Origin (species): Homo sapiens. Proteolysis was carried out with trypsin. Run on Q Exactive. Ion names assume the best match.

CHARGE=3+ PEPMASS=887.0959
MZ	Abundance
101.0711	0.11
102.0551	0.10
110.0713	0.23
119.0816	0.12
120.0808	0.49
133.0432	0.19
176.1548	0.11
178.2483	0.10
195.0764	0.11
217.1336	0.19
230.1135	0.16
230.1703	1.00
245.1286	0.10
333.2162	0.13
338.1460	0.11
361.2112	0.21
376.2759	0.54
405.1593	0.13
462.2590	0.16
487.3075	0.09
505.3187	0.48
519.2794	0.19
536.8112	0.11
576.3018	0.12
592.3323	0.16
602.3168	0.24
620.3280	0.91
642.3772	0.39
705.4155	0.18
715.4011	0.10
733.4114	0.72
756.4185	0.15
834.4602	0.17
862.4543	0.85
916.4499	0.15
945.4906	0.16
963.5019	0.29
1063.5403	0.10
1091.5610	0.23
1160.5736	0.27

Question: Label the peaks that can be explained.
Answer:
| m/z | ion |
|---|---|
| 101.0711 | imm(Q) |
| 102.0551 | imm(E) |
| 110.0713 | imm(H) |
| 120.0808 | imm(F) |
| 133.0432 | imm(C(cam)) |
| 217.1336 | internal-PF-CO |
| 230.1135 | internal-TQ |
| 230.1703 | cleaved tag |
| 245.1286 | internal-PF |
| 333.2162 | a1+ |
| 361.2112 | b1+ |
| 376.2759 | y1+ |
| 405.1593 | internal-C[+57.0215]PF |
| 462.2590 | b2+ |
| 487.3075 | y2-H2O+ |
| 505.3187 | y2+ |
| 519.2794 | b3+ |
| 592.3323 | a4+ |
| 602.3168 | b4-H2O+ |
| 620.3280 | b4+ |
| 642.3772 | y3+ |
| 705.4155 | a5+ |
| 715.4011 | b5-H2O+ |
| 733.4114 | b5+ |
| 756.4185 | y4+ |
| 834.4602 | a6+ |
| 862.4543 | b6+ |
| 916.4499 | y5+ |
| 945.4906 | b7-H2O+ |
| 963.5019 | b7+ |
| 1091.5610 | b8+ |
| 1160.5736 | y7+ |

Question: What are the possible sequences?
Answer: [+229.1629]-MTGTLETQFTC[+57.0215]PFC[+57.0215]NHEK[+229.1629], 99%

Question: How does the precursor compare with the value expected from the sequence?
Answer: Error in ppm: +0.5 (calculated m/z 887.0955).

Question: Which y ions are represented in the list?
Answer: y1, y2, y3, y4, y5 and y7.

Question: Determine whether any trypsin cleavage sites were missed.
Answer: No, none.